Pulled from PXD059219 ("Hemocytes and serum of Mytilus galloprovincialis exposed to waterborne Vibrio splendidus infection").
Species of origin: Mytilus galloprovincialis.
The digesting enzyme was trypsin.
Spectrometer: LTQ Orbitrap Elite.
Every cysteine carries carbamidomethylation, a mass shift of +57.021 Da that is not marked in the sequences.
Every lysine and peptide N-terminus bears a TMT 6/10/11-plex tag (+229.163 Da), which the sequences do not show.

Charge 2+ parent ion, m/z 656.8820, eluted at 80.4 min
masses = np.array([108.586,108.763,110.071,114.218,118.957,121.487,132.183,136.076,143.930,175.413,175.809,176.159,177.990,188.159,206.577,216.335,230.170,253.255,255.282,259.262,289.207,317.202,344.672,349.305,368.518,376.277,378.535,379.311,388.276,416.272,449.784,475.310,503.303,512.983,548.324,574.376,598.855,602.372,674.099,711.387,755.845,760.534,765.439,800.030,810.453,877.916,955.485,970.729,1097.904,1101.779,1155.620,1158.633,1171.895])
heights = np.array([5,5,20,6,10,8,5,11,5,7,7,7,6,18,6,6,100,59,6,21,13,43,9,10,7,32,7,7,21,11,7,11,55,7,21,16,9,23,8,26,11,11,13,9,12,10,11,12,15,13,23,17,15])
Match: SVSVYGDK (prob. 99%)
Elemental formula: C53[13C]8H99N11[15N]2O18
Theoretical neutral mass: 1311.7440 Da
Intensity explained: 49%
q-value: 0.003
Precursor neutral mass: 1311.749 Da
Residues whose order the peaks leave open: G6-D7
Matched peaks: Imm-Y at 136.076 | cleaved tag at 230.170 | a1 at 289.207 | b1 at 317.202 | y1 at 376.277 | a2 at 388.276 | b2 at 416.272 | a3 at 475.310 | b3 at 503.303 | y3 at 548.324 | a4 at 574.376 | b4 at 602.372 | y4 at 711.387 | b5 at 765.439 | y5 at 810.453